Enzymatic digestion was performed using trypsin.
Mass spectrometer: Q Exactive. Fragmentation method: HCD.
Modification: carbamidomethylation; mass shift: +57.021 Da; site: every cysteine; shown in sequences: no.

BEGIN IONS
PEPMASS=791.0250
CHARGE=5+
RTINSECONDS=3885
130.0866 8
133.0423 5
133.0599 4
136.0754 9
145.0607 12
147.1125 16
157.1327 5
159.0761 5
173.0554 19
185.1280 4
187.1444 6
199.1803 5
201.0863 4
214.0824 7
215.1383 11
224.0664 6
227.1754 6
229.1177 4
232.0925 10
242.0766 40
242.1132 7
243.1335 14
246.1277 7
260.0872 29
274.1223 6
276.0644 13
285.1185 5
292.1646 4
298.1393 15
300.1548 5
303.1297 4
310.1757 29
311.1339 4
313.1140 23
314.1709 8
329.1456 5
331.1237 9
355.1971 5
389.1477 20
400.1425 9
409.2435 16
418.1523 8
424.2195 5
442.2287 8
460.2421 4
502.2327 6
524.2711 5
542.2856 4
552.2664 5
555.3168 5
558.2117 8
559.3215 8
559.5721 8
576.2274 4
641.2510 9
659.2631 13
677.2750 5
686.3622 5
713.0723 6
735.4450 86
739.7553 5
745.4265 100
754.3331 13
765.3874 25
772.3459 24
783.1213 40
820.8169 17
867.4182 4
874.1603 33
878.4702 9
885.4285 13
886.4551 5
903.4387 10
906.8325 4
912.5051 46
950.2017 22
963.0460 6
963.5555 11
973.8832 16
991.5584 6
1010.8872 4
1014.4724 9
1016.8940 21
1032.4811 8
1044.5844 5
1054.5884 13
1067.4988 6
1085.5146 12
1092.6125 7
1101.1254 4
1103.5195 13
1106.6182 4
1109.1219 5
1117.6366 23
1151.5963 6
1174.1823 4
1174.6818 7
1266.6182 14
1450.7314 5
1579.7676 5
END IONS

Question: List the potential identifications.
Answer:
1. DGSASGTTLLEALDCILPPTRPTDKPLRLPLQDVYK (confidence 0.99)

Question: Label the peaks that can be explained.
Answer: 147.11: y1+, 310.18: y2+, 409.24: y3+, 524.27: y4+, 735.45: y12++, 713.07: y18+++, 1117.64: y19++, 745.43: y19+++, 1174.18: y20++, 783.12: y20+++, 820.82: y21+++, 874.16: y22+++, 912.51: y23+++, 950.20: y24+++, 973.88: y25+++, 1016.89: y26+++, 1054.59: y27+++, 173.06: b2+, 260.09: b3+, 331.12: b4+, 418.15: b5+, 576.23: b7+, 677.28: b8+, 903.44: b10+, 1032.48: b11+, 1103.52: b12+, 130.09: y1-NH3+, 292.16: y2-H2O+, 1109.12: y19-NH3++, 242.08: b3-H2O+, 313.11: b4-H2O+, 400.14: b5-H2O+, 558.21: b7-H2O+, 659.26: b8-H2O+, 772.35: b9-H2O+, 885.43: b10-H2O+, 1014.47: b11-H2O+, 1085.51: b12-H2O+, 145.06: a2+, 232.09: a3+, 303.13: a4+, 157.13: int AL-CO, 159.08: int SA, 185.13: int AL, 187.14: int TL-CO, 199.18: int LL-CO, 201.09: int EA, 215.14: int TL, 227.18: int LL, 229.12: int LD, 243.13: int LE, 246.13: int CI-CO, 274.12: int CI, 276.06: int DC, 300.15: int ALD, 314.17: int LEA, 389.15: int LDC, 442.23: int PTDK, 502.23: int LDCI, 133.04: imm. C(cam), 136.08: imm. Y, 1174.68: y20++ isotope

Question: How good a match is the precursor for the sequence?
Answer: Expected m/z 791.0237; deviation +1.6 ppm.

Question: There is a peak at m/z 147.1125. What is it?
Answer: For m/z 147.1125, the assignment is y1+: the last residue (K), charge 1+.